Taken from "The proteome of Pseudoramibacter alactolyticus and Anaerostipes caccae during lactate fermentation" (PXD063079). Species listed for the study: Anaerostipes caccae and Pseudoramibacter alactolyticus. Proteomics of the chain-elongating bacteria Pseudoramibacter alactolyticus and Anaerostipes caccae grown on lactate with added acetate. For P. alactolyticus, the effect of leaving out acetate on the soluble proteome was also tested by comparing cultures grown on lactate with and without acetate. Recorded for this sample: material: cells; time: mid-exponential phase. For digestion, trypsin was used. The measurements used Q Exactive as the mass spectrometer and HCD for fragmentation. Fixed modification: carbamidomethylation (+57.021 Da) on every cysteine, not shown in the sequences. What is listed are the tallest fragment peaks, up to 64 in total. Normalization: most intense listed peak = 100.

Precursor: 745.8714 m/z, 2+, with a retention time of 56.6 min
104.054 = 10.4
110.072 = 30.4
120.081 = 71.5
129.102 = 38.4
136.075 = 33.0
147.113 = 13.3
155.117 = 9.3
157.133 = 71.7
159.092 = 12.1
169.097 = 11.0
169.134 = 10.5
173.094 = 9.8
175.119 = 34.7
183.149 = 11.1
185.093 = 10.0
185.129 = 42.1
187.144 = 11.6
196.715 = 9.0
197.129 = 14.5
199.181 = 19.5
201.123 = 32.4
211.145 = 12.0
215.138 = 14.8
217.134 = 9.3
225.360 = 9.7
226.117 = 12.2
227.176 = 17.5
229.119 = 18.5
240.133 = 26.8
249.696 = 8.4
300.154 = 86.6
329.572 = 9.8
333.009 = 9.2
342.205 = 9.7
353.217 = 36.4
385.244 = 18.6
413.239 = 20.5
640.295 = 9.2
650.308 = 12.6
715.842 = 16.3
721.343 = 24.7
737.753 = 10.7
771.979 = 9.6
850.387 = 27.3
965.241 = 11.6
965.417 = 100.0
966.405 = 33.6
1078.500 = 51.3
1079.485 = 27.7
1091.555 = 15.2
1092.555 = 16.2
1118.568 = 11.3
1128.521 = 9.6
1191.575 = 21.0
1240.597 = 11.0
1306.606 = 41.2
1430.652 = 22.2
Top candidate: AIDLIDEACAMIR
Est. probability: 99%
Modified residues: only the fixed ones | Elemental formula: C62H107N17O21S2 | Theoretical neutral mass: 1489.7269 Da | Error: +0.9 ppm | Bonds covered: 8 of 12 | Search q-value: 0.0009 | Protein match: Chaperone protein ClpB (clpB, E6MFS1) | Protein's organism: Pseudoramibacter alactolyticus | Precursor neutral mass: 1489.728 Da
Matched peaks: {"y8": 965.417, "b3": 300.154, "a2": 157.133, "y9": 1078.500, "b2": 185.129, "y11": 1306.606, "y1": 175.119, "int. ID-CO": 201.123, "y7": 850.387, "y6": 721.343, "y10": 1191.575, "b4": 413.239, "int. LI-CO": 199.181, "a4": 385.244, "int. ID": 229.119, "int. LI": 227.176, "y5": 650.308, "immonium M": 104.054}